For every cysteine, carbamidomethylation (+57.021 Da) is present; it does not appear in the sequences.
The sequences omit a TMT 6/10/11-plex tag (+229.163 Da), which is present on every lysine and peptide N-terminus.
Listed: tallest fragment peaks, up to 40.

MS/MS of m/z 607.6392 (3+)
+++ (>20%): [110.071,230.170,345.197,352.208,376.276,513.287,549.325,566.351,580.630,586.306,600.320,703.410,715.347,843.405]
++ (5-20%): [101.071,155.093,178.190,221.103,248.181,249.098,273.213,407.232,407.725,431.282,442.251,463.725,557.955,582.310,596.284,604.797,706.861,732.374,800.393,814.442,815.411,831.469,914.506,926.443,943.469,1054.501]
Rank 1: DPASDQM(+15.99)QHW(+3.99)K (confidence 90%)
Modified residues: oxidation on M7 and oxidation to kynurenine on W10
Formula: C72[13C]8H123N19[15N]2O25S
Backbone bonds with an ion: 10 of 10
Protein's organism: Homo sapiens
Order not shown by the fragments: none
Marked peaks: y2 = 566.351; b5 = 715.347; y1 = 376.276; p-CH4SO+++ = 586.306; b1 = 345.197; y3 = 703.410; imm(H) = 110.071; cleaved tag = 230.170; y3++ = 352.208; b6 = 843.405; y2-NH3 = 549.325; b3 = 513.287; b4 = 600.320; b7-CH4SO = 926.443; b8-CH4SO = 1054.501; y4-NH3++ = 407.725; b2 = 442.251; y4 = 831.469; y4-NH3 = 814.442; imm(Q) = 101.071; a6 = 815.411; b4-H2O = 582.310; y5-CH4SO = 914.506

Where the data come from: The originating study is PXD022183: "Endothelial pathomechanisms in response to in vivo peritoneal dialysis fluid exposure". organism=Homo sapiens. Protein cleavage by trypsin. Acquisition details: instrument Q Exactive, fragmentation HCD.